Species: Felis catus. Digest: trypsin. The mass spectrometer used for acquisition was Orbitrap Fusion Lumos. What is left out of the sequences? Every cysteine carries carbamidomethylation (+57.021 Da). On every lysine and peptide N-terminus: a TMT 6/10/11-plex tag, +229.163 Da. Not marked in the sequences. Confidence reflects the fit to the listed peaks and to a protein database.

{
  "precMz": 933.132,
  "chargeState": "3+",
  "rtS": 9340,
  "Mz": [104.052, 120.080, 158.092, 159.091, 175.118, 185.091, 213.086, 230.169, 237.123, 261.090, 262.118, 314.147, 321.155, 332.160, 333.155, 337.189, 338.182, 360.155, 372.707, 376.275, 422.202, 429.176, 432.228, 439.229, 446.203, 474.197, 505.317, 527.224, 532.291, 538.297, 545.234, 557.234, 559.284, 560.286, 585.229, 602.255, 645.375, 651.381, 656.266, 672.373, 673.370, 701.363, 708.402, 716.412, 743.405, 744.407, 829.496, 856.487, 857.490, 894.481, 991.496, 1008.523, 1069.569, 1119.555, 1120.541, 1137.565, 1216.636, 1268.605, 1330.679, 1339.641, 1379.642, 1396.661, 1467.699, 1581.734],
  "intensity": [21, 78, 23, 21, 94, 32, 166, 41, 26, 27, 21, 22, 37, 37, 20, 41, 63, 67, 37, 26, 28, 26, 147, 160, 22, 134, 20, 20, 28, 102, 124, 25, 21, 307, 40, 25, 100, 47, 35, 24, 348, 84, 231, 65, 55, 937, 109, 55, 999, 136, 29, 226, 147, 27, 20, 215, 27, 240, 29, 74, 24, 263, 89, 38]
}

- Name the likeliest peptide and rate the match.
  SDQIALPDFNAGAMENWGLVTYR, 99%

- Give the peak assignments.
  175.118: y1
338.182: y2
439.229: y3
538.297: y4
651.381: y5
708.402: y6
894.481: y7
1008.523: y8
1137.565: y9
1268.605: y10
1339.641: y11
1396.661: y12
1467.699: y13
1581.734: y14
1119.555: y20^2+
432.228: b2
560.286: b3
673.370: b4
744.407: b5
857.490: b6
1069.569: b8
1216.636: b9
1330.679: b10
158.092: y1-NH3
321.155: y2-NH3
422.202: y3-NH3
991.496: y8-NH3
1120.541: y9-NH3
1379.642: y12-NH3
532.291: a3
645.375: a4
716.412: a5
829.496: a6
185.091: int PD-CO
213.086: int PD
261.090: int ME
262.118: int FN
314.147: int NAGA
333.155: int FNA
360.155: int PDF
474.197: int PDFN
545.234: int PDFNA
602.255: int PDFNAG
104.052: immonium M
120.080: immonium F
159.091: immonium W
230.169: tag ion

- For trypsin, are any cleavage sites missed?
  None present.

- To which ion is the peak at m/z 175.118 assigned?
  The peak at m/z 175.118 is assigned to y1, which represents the last residue (R), charge 1+.

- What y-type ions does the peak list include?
  y1, y2, y3, y4, y5, y6, y7, y8, y9, y10, y11, y12, y13, y14 and y20.